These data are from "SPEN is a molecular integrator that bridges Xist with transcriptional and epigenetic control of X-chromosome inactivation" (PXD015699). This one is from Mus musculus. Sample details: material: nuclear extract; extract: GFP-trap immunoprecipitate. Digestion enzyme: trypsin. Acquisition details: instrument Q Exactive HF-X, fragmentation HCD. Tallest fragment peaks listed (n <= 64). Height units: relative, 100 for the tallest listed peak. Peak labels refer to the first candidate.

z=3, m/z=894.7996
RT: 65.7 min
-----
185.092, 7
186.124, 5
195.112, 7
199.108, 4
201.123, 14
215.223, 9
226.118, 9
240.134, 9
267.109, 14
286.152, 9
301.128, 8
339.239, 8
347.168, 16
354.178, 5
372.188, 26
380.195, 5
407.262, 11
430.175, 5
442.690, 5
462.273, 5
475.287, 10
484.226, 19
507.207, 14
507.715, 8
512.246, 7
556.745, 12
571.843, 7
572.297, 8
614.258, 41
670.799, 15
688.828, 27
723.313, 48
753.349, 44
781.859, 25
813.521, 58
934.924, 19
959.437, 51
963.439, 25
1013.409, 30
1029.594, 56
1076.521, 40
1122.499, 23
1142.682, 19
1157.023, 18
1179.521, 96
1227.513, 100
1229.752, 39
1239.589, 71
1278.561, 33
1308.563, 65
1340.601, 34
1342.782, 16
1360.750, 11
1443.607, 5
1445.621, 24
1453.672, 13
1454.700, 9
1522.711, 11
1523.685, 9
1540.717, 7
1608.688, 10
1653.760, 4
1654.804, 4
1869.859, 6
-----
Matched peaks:
1227.513: b10+
813.521: y7+
1029.594: y9+
614.258: b10++
1340.601: b11+
1013.409: b8+
1142.682: y10+
1342.782: y12+
670.799: b11++
507.207: b8++
1453.672: b12+
556.745: b9++
1522.711: b13-H2O+
407.262: y7++
475.287: y4+
286.152: b2+
1523.685: b13-NH3+
339.239: int. PLK
512.246: b4+
571.843: y10++
1540.717: b13+
1869.859: b16+
442.690: b7++
What it could be:
- REPENEEEVDILSLSEPLKTNIK, 99%
Modifications: none; Chemical formula: C115H192N30O43; Matched intensity: 36%; From protein: YEATS domain-containing protein 2 (Yeats2, Q3TUF7); Residues: 1271-1293; Taxon: Mus musculus; Neutral mass: 2681.377 Da; Order taken from the database: R1-E2, P3-E4, N5-E7, S15-E16, P17-K19, T20-K23